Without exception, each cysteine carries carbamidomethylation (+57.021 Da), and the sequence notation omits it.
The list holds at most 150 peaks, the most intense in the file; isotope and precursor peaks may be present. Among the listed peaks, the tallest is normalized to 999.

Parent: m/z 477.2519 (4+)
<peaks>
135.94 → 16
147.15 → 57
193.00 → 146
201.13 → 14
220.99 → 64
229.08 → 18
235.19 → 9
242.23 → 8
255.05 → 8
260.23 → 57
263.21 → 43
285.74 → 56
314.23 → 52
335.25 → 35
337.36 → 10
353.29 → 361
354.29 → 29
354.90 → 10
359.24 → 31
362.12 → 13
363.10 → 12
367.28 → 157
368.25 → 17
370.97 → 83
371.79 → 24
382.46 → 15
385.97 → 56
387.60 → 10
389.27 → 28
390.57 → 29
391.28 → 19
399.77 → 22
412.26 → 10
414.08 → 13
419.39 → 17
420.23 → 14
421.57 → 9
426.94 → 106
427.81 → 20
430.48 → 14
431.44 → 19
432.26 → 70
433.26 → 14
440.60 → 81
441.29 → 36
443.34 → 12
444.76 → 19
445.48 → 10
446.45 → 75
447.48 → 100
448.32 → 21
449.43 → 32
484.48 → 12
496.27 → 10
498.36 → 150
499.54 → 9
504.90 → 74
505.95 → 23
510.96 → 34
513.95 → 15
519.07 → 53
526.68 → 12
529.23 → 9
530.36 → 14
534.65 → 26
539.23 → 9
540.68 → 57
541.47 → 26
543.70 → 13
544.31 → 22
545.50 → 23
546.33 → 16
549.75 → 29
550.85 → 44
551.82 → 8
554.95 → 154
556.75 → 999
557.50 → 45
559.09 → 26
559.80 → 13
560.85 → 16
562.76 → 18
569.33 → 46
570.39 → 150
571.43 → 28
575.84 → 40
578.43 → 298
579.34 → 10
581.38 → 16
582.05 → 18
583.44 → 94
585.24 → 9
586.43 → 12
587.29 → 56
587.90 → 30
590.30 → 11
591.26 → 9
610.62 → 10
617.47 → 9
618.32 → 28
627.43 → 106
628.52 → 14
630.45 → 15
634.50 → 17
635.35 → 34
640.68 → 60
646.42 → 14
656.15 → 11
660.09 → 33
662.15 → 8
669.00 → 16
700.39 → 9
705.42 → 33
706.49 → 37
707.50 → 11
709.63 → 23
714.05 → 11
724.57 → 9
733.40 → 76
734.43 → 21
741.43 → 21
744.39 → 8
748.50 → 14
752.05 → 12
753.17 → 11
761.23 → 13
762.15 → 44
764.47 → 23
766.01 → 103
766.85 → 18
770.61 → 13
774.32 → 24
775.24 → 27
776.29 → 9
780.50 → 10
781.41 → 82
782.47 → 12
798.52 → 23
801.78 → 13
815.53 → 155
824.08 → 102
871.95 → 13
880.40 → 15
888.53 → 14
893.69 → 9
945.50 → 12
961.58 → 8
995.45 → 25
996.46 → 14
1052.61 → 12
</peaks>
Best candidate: GYIHYVFDLGNGPNVIK (high, 99%)
Modified residues: none; Calculated monoisotopic mass: 1904.9785 Da; Precursor mass error: +0.0 ppm; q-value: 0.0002; Measured neutral mass: 1904.978 Da; Order not shown by the fragments: G1-V6, P13-N14
Peaks accounted for: 147.15 y1; 260.23 y2; 359.24 y3; 367.28 b6^2+; 399.77 y8^2+; 440.60 b7^2+; 498.36 b8^2+; 554.95 b9^2+; 556.75 y15-H2O^3+; 570.39 y5; 571.43 y5 iso1; 578.43 y11-H2O^2+; 583.44 b10^2+; 587.29 y11^2+; 627.43 y6; 628.52 y6 iso1; 733.40 b6; 734.43 b6 iso1; 741.43 y7; 781.41 y8-NH3; 782.47 y8-NH3 iso1; 798.52 y8; 824.08 b15^2+; 995.45 b8; 996.46 b8 iso1

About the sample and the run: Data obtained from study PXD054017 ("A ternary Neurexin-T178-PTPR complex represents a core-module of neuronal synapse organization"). Organisms in this study: Mus musculus and Rattus norvegicus. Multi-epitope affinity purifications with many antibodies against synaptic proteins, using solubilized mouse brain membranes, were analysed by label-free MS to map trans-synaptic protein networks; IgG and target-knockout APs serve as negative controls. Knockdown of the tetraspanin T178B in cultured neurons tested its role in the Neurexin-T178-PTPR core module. Sample details: material: brain membrane fraction; treatment: affinity purification with anti-NRX3; method: Orbitrap Elite, CID top10. Enzymatic digestion was performed using trypsin. MS2 resolution: low (0.5 m/z tolerance).